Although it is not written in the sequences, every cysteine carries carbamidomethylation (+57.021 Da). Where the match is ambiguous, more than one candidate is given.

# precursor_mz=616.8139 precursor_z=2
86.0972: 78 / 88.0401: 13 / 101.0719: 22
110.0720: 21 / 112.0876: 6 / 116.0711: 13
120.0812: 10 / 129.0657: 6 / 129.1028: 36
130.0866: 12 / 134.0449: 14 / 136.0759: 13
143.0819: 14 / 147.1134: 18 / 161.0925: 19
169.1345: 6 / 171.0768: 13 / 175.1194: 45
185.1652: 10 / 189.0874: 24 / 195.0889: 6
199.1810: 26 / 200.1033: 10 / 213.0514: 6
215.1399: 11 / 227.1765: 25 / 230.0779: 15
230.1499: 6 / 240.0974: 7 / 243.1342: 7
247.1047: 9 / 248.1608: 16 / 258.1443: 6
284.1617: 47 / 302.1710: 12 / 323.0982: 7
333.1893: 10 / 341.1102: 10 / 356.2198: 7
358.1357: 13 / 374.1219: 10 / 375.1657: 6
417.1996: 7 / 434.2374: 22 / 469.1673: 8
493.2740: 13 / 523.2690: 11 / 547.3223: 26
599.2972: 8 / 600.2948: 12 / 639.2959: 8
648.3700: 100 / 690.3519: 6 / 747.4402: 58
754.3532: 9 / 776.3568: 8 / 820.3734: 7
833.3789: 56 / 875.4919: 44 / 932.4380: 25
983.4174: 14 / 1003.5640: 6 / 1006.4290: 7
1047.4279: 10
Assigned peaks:
  175.1194 y1+ +R
  333.1893 y3+ +AS
  434.2374 y4+ +T
  547.3223 y5+ +L
  648.3700 y6+ +T
  747.4402 y7+ +V
  875.4919 y8+ +Q
  1003.5640 y9+ +Q
  230.0779 b2+ +DN
  358.1357 b3+ +Q
  493.2740 y9-H2O++
  213.0514 b2-NH3+
  341.1102 b3-NH3+
  469.1673 b4-NH3+
  88.0401 a1+
  215.1399 int(TL)
  86.0972 L/I immonium
  101.0719 Q immonium
  112.0876 R-NH3 immonium
Leading candidate: DNQQVTLTASR
Confidence in the match: near certain, 99%
Could also be: none close
Modifications: none
Chemical formula: C49H85N17O20
Monoisotopic mass: 1231.6157 Da
Cleavages seen: 8 of 10
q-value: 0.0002
Neutral mass: 1231.613 Da
Order not fixed by the main ion series: D1-N2, A9-S10

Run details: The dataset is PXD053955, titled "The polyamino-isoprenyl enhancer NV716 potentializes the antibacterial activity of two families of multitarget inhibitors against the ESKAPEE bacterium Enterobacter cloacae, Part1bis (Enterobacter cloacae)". The material is from Enterobacter cloacae. The sample: strain: ATCC 23355; material: cell lysate; extract: streptavidin enrichment of click-labelled proteins. Enzyme used for proteolysis: trypsin. The instrument was Q Exactive Plus. These are deconvoluted peaks, so an ion of higher charge, the precursor included, can appear at its 1+ m/z.